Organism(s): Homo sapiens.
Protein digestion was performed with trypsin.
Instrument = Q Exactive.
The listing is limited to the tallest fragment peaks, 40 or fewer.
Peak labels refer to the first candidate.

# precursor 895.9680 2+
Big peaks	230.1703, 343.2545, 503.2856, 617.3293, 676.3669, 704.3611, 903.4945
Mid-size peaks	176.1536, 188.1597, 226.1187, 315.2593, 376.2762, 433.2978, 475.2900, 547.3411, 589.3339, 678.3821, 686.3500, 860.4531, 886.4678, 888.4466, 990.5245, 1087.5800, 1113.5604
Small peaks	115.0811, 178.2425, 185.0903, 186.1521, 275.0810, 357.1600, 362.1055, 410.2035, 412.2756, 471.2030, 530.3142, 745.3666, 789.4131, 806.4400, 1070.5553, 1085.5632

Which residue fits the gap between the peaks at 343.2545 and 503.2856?
That is a gap of 160.0311, so it matches cysteine (C) with carbamidomethylation (residue mass 160.0306).

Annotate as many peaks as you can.
m/z 230.1703: whole tag
m/z 903.4945: y6
m/z 617.3293: b3
m/z 676.3669: a4
m/z 704.3611: b4
m/z 343.2545: b1
m/z 503.2856: b2
m/z 315.2593: a1
m/z 433.2978: y2
m/z 1087.5800: y8
m/z 589.3339: a3
m/z 678.3821: y4
m/z 547.3411: y3
m/z 888.4466: b6
m/z 860.4531: a6
m/z 226.1187: int(PQ)
m/z 376.2762: y1
m/z 990.5245: y7
m/z 475.2900: a2
m/z 1113.5604: b8
m/z 686.3500: b4-H2O
m/z 886.4678: y6-NH3
m/z 275.0810: int(C[Carbamidomethyl]N)
m/z 410.2035: int(PSPQ)
m/z 789.4131: y5-NH3
m/z 471.2030: int(PQMN)
m/z 1085.5632: a8
m/z 357.1600: int(PQM)
m/z 530.3142: y3-NH3
m/z 1070.5553: y8-NH3
m/z 806.4400: y5
m/z 185.0903: int(SP)

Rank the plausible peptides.
* [TMT6plex]-LC[Carbamidomethyl]NSPSPQMNGK[TMT6plex] [high]

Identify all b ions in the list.
b1, b2, b3, b4, b6 and b8.

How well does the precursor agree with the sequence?
A theoretical m/z of 895.9683 puts the error at -0.3 ppm.

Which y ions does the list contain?
y1, y2, y3, y4, y5, y6, y7 and y8.

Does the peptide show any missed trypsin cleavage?
No missed sites.